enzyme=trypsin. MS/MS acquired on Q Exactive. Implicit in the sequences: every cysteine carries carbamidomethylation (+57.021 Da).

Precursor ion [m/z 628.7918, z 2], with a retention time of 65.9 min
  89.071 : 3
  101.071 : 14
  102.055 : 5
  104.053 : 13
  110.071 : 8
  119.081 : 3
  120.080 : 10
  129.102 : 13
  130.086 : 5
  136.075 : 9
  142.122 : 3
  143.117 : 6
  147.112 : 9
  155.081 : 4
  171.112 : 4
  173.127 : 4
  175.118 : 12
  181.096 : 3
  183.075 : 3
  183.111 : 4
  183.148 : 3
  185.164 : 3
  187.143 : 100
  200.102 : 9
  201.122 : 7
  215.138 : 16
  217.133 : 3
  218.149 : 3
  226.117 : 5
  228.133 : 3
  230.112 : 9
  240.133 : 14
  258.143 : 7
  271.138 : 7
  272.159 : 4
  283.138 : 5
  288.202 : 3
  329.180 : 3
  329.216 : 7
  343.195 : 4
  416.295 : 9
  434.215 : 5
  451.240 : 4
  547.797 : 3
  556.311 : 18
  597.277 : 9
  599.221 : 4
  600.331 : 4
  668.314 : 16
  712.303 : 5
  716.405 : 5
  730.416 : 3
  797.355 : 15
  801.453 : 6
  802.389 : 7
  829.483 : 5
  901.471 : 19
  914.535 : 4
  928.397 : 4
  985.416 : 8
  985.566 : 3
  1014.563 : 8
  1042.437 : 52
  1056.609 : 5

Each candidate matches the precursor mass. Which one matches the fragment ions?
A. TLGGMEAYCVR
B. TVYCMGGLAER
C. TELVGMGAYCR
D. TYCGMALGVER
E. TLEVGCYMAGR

Candidate A.

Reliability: secure, 99%
Peaks accounted for: {"102.055": "imm. E", "104.053": "imm. M", "136.075": "imm. Y", "143.117": "internal LG-CO", "171.112": "internal LG", "175.118": "y1", "187.143": "a2", "215.138": "b2", "228.133": "internal LGG", "272.159": "b3", "329.180": "b4", "434.215": "y3", "597.277": "y4", "668.314": "y5", "797.355": "y6", "928.397": "y7", "985.416": "y8", "1042.437": "y9"}